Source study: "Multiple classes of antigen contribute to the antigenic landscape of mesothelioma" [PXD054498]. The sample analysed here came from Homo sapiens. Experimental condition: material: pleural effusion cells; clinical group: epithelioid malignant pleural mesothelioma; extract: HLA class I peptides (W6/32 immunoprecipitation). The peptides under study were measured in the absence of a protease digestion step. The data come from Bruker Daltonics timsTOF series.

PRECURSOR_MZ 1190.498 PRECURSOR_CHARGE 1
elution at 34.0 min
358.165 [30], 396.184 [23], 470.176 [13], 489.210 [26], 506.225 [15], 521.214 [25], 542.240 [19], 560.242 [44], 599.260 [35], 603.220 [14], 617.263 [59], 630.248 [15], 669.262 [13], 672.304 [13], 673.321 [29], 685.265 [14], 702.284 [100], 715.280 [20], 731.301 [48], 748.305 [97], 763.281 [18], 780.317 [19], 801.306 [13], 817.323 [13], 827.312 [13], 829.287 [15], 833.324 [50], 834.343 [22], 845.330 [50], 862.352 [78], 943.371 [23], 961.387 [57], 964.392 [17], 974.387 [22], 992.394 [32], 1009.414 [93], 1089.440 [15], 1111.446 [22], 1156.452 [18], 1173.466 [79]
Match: TQQMAGMNFY (secure, 99%)
Chemical formula: C51H75N13O16S2
Share of listed intensity explained: 68%
Backbone bonds with an ion: 9 of 9
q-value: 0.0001
Protein: Stromal membrane-associated protein 2 (SMAP2, Q8WU79)
Location: 390-399
Species: Homo sapiens
Precursor neutral mass: 1189.491 Da
Annotated peaks: 702.284 y6, 833.324 y7, 961.387 y8, 1089.440 y9, 358.165 b3, 489.210 b4, 560.242 b5, 617.263 b6, 748.305 b7, 862.352 b8, 1009.414 b9, 685.265 y6-NH3, 542.240 b5-H2O, 599.260 b6-H2O, 845.330 b8-NH3, 992.394 b9-NH3, 834.343 a8, 1173.466 precursor-NH3